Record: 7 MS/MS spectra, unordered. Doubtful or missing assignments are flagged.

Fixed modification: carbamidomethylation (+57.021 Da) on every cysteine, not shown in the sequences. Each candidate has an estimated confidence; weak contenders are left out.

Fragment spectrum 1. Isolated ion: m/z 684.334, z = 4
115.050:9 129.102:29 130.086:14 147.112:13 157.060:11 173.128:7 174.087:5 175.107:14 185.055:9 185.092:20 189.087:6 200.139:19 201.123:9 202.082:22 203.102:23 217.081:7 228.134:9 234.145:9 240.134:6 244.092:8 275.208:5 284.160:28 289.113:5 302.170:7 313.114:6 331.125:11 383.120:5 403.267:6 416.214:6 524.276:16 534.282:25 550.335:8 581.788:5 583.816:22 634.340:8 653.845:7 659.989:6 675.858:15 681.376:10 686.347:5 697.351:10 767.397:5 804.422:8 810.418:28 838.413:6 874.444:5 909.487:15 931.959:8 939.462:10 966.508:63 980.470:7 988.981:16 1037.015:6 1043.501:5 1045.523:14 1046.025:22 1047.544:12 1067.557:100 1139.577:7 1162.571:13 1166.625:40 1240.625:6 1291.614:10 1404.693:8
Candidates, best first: {"SNSENILNDSQKIEN[+0.9840]DKQNTNLSK": 0.98}
Modified residues: deamidation on N15; Bonds covered: 13 of 23; Stretches of unproven order: S1-N2, E4-I6, S10-K12, D16-K17, Q18-L22
Peak labels:
115.050 9 n/a
129.102 29 y1-H2O
130.086 14 y1-NH3
147.112 13 y1
157.060 11 n/a
173.128 7 n/a
174.087 5 a2
175.107 14 n/a
185.055 9 b2-NH3
185.092 20 n/a
189.087 6 n/a
200.139 19 n/a
201.123 9 n/a
202.082 22 b2
203.102 23 n/a
217.081 7 n/a
228.134 9 n/a
234.145 9 y2
240.134 6 n/a
244.092 8 n/a
275.208 5 n/a
284.160 28 n/a
289.113 5 b3
302.170 7 n/a
313.114 6 int. NSE-H2O
331.125 11 int. NSE
383.120 5 n/a
403.267 6 n/a
416.214 6 int. TNLS
524.276 16 y9 2+
534.282 25 n/a
550.335 8 n/a
581.788 5 y10 2+
583.816 22 n/a
634.340 8 n/a
653.845 7 n/a
659.989 6 n/a
675.858 15 n/a
681.376 10 n/a
686.347 5 n/a
697.351 10 y18 3+
767.397 5 n/a
804.422 8 y7
810.418 28 n/a
838.413 6 n/a
874.444 5 y15 2+
909.487 15 n/a
931.959 8 y16 2+
939.462 10 n/a
966.508 63 n/a
980.470 7 y17-NH3 2+
988.981 16 y17 2+
1037.015 6 y18-NH3 2+
1043.501 5 n/a
1045.523 14 y18 2+
1046.025 22 y18 2+ iso1
1047.544 12 y9
1067.557 100 n/a
1139.577 7 n/a
1162.571 13 y10
1166.625 40 n/a
1240.625 6 n/a
1291.614 10 y11
1404.693 8 y12

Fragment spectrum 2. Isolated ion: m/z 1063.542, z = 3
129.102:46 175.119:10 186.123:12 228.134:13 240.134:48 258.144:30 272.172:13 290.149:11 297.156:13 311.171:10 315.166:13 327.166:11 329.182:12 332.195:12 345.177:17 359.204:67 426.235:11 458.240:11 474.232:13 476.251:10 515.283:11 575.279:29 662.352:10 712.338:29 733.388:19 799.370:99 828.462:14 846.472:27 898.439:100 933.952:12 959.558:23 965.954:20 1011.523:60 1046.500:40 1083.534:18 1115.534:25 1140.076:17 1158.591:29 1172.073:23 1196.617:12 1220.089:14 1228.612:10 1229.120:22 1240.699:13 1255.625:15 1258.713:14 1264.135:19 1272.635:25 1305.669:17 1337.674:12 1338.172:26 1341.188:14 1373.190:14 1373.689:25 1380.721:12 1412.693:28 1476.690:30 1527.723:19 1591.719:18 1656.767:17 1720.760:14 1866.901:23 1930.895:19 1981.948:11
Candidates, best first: {"EKSVAFAIIGKNPIEDGM[+15.9949]NFIVSHTDSPR": 0.99}
Modified residues: oxidation on M18; Bonds covered: 23 of 28; Stretches of unproven order: E1-K2, G10-N12, P13-I14, G17-M18
Peak labels:
129.102 46 n/a
175.119 10 y1
186.123 12 int. GK
228.134 13 n/a
240.134 48 b2-H2O
258.144 30 b2
272.172 13 y2
290.149 11 int. AFA
297.156 13 n/a
311.171 10 n/a
315.166 13 n/a
327.166 11 b3-H2O
329.182 12 n/a
332.195 12 int. FAI
345.177 17 b3
359.204 67 y3
426.235 11 b4-H2O
458.240 11 n/a
474.232 13 y4
476.251 10 n/a
515.283 11 b5
575.279 29 y5
662.352 10 b6
712.338 29 y6
733.388 19 b7
799.370 99 y7
828.462 14 b8-H2O
846.472 27 b8
898.439 100 y8
933.952 12 y17-CH4SO 2+
959.558 23 b9
965.954 20 y17 2+
1011.523 60 y9
1046.500 40 n/a
1083.534 18 y20-CH4SO 2+
1115.534 25 y20 2+
1140.076 17 y21-CH4SO 2+
1158.591 29 y10
1172.073 23 y21 2+
1196.617 12 y22-CH4SO 2+
1220.089 14 n/a
1228.612 10 y22 2+
1229.120 22 y22 2+ iso1
1240.699 13 b12-H2O
1255.625 15 n/a
1258.713 14 b12
1264.135 19 y23 2+
1272.635 25 y11
1305.669 17 y24-CH4SO 2+
1337.674 12 y24 2+
1338.172 26 y24 2+ iso1
1341.188 14 y25-CH4SO 2+
1373.190 14 y25 2+
1373.689 25 y25 2+ iso1
1380.721 12 n/a
1412.693 28 y13-CH4SO
1476.690 30 y13
1527.723 19 y14-CH4SO
1591.719 18 y14
1656.767 17 y15-CH4SO
1720.760 14 y15
1866.901 23 y17-CH4SO
1930.895 19 y17
1981.948 11 n/a

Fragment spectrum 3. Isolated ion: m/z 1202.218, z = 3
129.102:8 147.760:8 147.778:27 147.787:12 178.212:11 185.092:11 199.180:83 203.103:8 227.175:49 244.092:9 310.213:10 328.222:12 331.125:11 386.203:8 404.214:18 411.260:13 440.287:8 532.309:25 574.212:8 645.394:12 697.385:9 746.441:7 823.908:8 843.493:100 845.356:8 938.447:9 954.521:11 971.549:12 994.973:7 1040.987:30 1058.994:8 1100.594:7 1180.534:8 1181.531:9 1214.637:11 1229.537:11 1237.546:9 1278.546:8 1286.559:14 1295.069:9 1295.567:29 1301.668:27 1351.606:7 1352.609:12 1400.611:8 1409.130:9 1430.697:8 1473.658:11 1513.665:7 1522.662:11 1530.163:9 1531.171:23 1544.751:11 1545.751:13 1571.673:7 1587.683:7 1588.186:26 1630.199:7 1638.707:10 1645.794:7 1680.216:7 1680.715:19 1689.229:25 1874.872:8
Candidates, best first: no peptide assigned

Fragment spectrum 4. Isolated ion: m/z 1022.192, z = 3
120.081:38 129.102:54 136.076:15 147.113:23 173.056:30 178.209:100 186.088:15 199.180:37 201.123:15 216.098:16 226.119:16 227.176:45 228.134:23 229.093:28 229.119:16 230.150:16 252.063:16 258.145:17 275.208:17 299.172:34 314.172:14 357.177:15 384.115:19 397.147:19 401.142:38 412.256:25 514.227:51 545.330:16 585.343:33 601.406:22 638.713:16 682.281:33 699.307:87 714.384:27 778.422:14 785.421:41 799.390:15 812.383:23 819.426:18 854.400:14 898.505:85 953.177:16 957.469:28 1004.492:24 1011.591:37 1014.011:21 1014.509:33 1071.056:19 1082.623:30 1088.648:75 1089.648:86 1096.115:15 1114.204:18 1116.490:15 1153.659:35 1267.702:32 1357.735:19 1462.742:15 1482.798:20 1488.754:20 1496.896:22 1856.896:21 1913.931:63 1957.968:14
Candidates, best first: {"[+42.0106]-EN[+0.9840]NLNAIIIIGGDDSNTNAAILAEYFKK": 0.55, "[+42.0106]-ENN[+0.9840]LNAIIIIGGDDSNTNAAILAEYFKK": 0.35}
Peak labels (top candidate):
120.081 38 Imm-F
129.102 54 y1-H2O
136.076 15 Imm-Y
147.113 23 y1
173.056 30 int. GD
178.209 100 n/a
186.088 15 int. NA
199.180 37 int. II-CO
201.123 15 n/a
216.098 16 int. NT
226.119 16 n/a
227.176 45 int. II
228.134 23 int. NL
229.093 28 n/a
229.119 16 n/a
230.150 16 n/a
252.063 16 n/a
258.145 17 n/a
275.208 17 y2
299.172 34 int. LNA
314.172 14 int. LAE
357.177 15 n/a
384.115 19 n/a
397.147 19 n/a
401.142 38 n/a
412.256 25 int. LNAI
514.227 51 n/a
545.330 16 n/a
585.343 33 y4
601.406 22 n/a
638.713 16 n/a
682.281 33 n/a
699.307 87 n/a
714.384 27 y5
778.422 14 n/a
785.421 41 y6
799.390 15 n/a
812.383 23 b7
819.426 18 n/a
854.400 14 n/a
898.505 85 y7
953.177 16 n/a
957.469 28 y18 2+
1004.492 24 n/a
1011.591 37 y8
1014.011 21 y19 2+
1014.509 33 y19 2+ iso1
1071.056 19 n/a
1082.623 30 y9
1088.648 75 n/a
1089.648 86 n/a
1096.115 15 n/a
1114.204 18 n/a
1116.490 15 n/a
1153.659 35 y10
1267.702 32 y11
1357.735 19 n/a
1462.742 15 n/a
1482.798 20 y13
1488.754 20 n/a
1496.896 22 n/a
1856.896 21 y17
1913.931 63 y18
1957.968 14 n/a

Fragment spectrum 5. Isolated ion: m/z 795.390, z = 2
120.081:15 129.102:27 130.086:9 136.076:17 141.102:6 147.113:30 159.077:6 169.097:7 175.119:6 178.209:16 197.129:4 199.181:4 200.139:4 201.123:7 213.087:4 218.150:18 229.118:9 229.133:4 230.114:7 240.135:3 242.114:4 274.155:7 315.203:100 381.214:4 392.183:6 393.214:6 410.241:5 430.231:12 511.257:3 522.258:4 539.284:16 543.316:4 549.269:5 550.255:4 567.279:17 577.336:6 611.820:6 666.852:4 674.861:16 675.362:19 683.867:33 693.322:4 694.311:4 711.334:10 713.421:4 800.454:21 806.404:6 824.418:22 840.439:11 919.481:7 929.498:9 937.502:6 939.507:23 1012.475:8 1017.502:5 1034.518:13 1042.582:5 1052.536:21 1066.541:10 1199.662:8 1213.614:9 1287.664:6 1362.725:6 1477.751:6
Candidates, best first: {"WVN[+0.9840]M[+15.9949]IESGIIDPAK": 0.65, "W[+15.9949]VN[+0.9840]MIESGIIDPAK": 0.15, "W[+15.9949]VNMIESGIIDPAK picked at isotope +1": 0.10}
Peak labels (top candidate):
120.081 15 n/a
129.102 27 y1-H2O
130.086 9 y1-NH3
136.076 17 n/a
141.102 6 n/a
147.113 30 y1
159.077 6 n/a
169.097 7 n/a
175.119 6 n/a
178.209 16 n/a
197.129 4 n/a
199.181 4 n/a
200.139 4 y2-H2O
201.123 7 y2-NH3
213.087 4 n/a
218.150 18 y2
229.118 9 n/a
229.133 4 n/a
230.114 7 n/a
240.135 3 n/a
242.114 4 n/a
274.155 7 n/a
315.203 100 y3
381.214 4 n/a
392.183 6 n/a
393.214 6 n/a
410.241 5 n/a
430.231 12 y4
511.257 3 n/a
522.258 4 n/a
539.284 16 n/a
543.316 4 y5
549.269 5 n/a
550.255 4 n/a
567.279 17 n/a
577.336 6 n/a
611.820 6 n/a
666.852 4 n/a
674.861 16 n/a
675.362 19 n/a
683.867 33 n/a
693.322 4 n/a
694.311 4 n/a
711.334 10 n/a
713.421 4 y7
800.454 21 y8
806.404 6 n/a
824.418 22 n/a
840.439 11 n/a
919.481 7 n/a
929.498 9 y9
937.502 6 n/a
939.507 23 n/a
1012.475 8 n/a
1017.502 5 n/a
1034.518 13 n/a
1042.582 5 y10
1052.536 21 n/a
1066.541 10 n/a
1199.662 8 n/a
1213.614 9 n/a
1287.664 6 n/a
1362.725 6 n/a
1477.751 6 n/a

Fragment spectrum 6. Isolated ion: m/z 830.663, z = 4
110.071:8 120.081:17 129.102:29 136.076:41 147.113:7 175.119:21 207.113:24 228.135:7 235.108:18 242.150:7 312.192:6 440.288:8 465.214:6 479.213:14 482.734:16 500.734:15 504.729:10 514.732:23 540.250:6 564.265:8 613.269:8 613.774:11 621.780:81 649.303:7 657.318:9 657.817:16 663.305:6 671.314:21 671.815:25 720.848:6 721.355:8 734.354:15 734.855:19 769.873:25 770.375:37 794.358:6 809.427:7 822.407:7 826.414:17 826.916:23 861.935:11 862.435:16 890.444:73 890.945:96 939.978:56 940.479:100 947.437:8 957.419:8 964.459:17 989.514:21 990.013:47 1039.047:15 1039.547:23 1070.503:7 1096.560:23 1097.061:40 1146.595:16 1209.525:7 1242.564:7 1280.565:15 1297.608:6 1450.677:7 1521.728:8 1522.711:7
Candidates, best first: not identified

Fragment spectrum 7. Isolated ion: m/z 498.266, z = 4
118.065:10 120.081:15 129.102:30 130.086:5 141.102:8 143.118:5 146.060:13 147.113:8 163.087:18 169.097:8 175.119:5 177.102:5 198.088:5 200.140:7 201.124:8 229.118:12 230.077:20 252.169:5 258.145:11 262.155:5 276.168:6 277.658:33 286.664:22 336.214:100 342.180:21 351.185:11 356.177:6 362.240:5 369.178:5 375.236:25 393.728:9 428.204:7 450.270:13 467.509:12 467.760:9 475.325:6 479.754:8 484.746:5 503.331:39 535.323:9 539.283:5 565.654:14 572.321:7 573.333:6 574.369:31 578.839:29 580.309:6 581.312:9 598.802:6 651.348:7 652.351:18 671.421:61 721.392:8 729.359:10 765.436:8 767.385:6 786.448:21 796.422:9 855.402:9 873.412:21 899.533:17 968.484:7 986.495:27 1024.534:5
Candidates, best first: unassigned

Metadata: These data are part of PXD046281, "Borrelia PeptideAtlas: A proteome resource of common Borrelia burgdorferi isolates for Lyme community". Sample source (organism): Borreliella burgdorferi. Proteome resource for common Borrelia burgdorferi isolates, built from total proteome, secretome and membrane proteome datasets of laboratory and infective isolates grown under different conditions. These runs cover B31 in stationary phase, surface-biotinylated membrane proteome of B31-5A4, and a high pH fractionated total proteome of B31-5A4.